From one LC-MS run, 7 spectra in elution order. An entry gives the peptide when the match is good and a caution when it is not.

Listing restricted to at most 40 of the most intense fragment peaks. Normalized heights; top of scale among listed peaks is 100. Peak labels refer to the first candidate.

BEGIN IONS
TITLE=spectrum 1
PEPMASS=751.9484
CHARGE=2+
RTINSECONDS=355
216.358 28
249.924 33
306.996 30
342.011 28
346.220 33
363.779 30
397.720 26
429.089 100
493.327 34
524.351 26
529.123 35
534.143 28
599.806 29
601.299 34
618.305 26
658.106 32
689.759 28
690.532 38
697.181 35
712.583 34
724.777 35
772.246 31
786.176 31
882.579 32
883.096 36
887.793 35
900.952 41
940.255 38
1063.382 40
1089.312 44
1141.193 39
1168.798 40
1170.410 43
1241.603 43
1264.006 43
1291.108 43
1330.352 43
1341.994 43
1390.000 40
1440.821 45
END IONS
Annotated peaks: no ion series assigned
Top hit: unknown

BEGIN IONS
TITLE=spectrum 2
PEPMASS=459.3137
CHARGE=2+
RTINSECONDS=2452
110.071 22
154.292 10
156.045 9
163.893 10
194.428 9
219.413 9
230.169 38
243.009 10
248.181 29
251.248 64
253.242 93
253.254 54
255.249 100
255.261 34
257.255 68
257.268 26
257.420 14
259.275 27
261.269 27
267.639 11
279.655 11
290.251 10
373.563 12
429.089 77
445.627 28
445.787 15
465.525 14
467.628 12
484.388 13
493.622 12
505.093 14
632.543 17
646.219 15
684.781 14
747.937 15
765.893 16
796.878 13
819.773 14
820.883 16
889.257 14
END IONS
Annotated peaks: no ion series assigned
Top hit: unidentified

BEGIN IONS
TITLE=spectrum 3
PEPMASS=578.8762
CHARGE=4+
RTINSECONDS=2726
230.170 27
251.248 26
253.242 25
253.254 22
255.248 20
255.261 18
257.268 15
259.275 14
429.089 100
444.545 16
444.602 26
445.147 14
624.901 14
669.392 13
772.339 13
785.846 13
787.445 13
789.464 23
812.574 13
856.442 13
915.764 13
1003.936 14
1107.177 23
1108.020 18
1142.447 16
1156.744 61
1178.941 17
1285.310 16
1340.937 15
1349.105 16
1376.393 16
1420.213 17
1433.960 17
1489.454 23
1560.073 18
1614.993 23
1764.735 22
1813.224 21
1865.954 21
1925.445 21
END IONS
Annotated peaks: no ion series assigned
Top hit: unassigned

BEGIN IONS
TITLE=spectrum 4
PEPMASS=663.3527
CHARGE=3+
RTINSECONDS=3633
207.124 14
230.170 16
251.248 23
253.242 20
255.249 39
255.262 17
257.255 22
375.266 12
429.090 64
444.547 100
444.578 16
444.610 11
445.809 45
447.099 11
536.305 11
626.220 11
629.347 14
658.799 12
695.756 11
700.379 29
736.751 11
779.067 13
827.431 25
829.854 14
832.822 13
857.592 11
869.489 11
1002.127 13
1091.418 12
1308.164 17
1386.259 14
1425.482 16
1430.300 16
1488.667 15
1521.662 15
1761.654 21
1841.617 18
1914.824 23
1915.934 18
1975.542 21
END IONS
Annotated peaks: {"y2 +C(+57.02)K(+229.16)": 536.305, "y4 +YQ": 827.431, "b4": 629.347, "b5 +A": 700.379, "intact tag": 230.170}
Top hit: (+229.16)-SPSQAVQPHYQC(+57.02)K(+229.16) (65%) / something else (35%)

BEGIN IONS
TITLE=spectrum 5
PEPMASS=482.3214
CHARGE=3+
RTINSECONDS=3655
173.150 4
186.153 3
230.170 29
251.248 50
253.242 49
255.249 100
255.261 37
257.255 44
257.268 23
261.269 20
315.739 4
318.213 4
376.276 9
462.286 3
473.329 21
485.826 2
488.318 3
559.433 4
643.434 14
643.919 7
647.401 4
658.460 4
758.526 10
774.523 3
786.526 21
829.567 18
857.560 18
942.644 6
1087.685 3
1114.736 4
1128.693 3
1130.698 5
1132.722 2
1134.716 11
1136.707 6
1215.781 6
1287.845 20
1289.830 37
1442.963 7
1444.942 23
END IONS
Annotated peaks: {"y1 +K(+229.16)": 376.276, "y4 +PGL": 643.434, "y7 +GGK(+229.16)": 1114.736, "precursor": 1444.942, "intact tag": 230.170}
Top hit: (+229.16)-TGGK(+229.16)PGLK(+229.16) (45%) / something else (55%)

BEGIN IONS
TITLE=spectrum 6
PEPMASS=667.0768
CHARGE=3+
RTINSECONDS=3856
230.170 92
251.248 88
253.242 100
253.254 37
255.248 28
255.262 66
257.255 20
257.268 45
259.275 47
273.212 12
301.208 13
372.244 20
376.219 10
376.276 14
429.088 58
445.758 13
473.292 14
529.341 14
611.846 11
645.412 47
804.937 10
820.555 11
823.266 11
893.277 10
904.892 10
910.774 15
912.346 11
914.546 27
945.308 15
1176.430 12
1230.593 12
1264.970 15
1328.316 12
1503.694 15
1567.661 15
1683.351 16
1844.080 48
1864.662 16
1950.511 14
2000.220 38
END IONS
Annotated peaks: {"y1 +K(+229.16)": 376.276, "y4 +PTA": 645.412, "y7 +PAT": 914.546, "b1 +(+229.16)-A": 301.208, "b2 +A": 372.244, "b3 +T": 473.292, "a1": 273.212, "intact tag": 230.170}
Top hit: (+229.16)-AATPASK(+229.16)PATPTAK(+229.16) (90%)
Precursor error: +0.2 ppm
Explained intensity: 22%
From protein: Nucleolar and coiled-body phosphoprotein 1 (A0A3Q2DQP5)
Position in protein: 638-651

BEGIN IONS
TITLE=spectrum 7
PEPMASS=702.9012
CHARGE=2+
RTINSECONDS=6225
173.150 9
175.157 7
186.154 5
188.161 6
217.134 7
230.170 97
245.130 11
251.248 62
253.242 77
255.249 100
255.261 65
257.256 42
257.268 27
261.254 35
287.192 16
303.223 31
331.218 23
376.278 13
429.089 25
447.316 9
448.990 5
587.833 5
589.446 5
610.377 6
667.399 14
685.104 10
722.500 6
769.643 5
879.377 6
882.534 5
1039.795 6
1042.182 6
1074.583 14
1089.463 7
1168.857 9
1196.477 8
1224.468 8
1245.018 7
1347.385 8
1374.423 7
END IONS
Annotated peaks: {"y1 +K(+229.16)": 376.278, "y2 +A": 447.316, "y3 +Y": 610.377, "y4 +G": 667.399, "y7 +PFY": 1074.583, "b1 +(+229.16)-T": 331.218, "a1": 303.223, "intact tag": 230.170}
Top hit: (+229.16)-TPFYGYAK(+229.16) (85%) / something else (15%)
Precursor error: +1.7 ppm
Explained intensity: 25%
From protein: long-chain-fatty-acid--CoA ligase (A0A3Q2CV21)
Position in protein: 429-436

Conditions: This one is from Cyprinodon variegatus. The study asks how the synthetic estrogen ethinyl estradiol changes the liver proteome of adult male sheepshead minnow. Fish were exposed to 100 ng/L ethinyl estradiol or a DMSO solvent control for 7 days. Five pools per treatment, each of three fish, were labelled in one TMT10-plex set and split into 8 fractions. The digestion used trypsin. The instrument was LTQ Orbitrap Elite.